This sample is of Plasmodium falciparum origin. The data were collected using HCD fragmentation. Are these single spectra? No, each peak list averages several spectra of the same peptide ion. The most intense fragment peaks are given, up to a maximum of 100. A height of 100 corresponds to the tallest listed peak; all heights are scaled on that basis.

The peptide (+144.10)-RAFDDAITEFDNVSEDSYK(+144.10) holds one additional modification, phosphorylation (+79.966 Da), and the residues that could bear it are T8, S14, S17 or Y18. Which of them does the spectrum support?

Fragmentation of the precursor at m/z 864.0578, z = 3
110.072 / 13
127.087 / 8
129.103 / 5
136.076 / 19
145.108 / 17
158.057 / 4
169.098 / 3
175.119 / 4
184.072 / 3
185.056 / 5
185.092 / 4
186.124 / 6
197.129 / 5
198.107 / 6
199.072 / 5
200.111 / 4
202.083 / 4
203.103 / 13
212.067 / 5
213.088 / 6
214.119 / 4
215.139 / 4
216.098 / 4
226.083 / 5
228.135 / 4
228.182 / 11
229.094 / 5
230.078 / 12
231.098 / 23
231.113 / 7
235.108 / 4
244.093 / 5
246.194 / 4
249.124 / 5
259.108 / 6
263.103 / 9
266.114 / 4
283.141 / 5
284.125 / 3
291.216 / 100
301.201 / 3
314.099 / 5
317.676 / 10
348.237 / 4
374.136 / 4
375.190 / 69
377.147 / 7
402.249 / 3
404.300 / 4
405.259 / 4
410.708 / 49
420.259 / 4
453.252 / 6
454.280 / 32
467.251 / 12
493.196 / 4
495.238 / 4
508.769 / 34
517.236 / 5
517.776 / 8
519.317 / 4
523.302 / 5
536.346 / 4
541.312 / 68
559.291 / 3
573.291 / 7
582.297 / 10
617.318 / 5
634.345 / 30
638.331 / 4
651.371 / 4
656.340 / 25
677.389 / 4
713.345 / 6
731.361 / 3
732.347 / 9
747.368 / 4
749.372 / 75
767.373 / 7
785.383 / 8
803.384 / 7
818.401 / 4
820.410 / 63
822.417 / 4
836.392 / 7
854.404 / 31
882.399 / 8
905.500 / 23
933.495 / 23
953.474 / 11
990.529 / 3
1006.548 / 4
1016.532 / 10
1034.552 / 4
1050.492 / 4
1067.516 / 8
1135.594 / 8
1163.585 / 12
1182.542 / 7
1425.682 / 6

With the modification at S14, the peptide reads (+144.10)-RAFDDAITEFDNVS(+79.97)EDSYK(+144.10). There is a fit between y(3) at 541.312, y(4) at 656.340 and y(5) at 785.383 and S14, and none between y(3) at 541.312, y(4) at 656.340 and y(5) at 785.383 and S17. The signal assigned to y(2) at 454.280, y(3) at 541.312 and y(4) at 656.340 is compatible with S14 and not with Y18. With the modification on S14 there is a fit to b(8)^2 at 517.776, b(9)^2 at 582.297 and b(9) at 1163.585; with it on T8 there is not.

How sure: very strong
Fragment annotation: 291.216 is y(1) | 454.280 is y(2) | 541.312 is y(3) | 656.340 is y(4) | 785.383 is y(5) | 519.317 is b(3) | 634.345 is b(4) | 317.676 is b(4)^2 | 749.372 is b(5) | 375.190 is b(5)^2 | 820.410 is b(6) | 410.708 is b(6)^2 | 933.495 is b(7) | 467.251 is b(7)^2 | 1034.552 is b(8) | 517.776 is b(8)^2 | 1163.585 is b(9) | 582.297 is b(9)^2 | 1425.682 is b(11) | 713.345 is b(11)^2 | 523.302 is y(3)-H2O | 638.331 is y(4)-H2O | 767.373 is y(5)-H2O | 854.404 is y(6)-H3PO4 | 953.474 is y(7)-H3PO4 | 1067.516 is y(8)-H3PO4 | 1182.542 is y(9)-H3PO4 | 617.318 is b(4)-NH3 | 731.361 is b(5)-H2O | 732.347 is b(5)-NH3 | 803.384 is b(6)-NH3 | 1016.532 is b(8)-H2O | 508.769 is b(8)-H2O^2 | 573.291 is b(9)-H2O^2 | 905.500 is a(7) | 1006.548 is a(8) | 1135.594 is a(9) | 186.124 is int. NV-CO | 197.129 is int. IT-H2O | 202.083 is int. DN-CO | 203.103 is int. TE-CO | 213.088 is int. TE-H2O | 214.119 is int. NV | 215.139 is int. IT | 230.078 is int. DN | 231.098 is int. TE | 235.108 is int. FD-CO | 263.103 is int. FD | 377.147 is int. FDN | 493.196 is int. TEFD | 136.076 is imm. Y | 145.108 is cleaved tag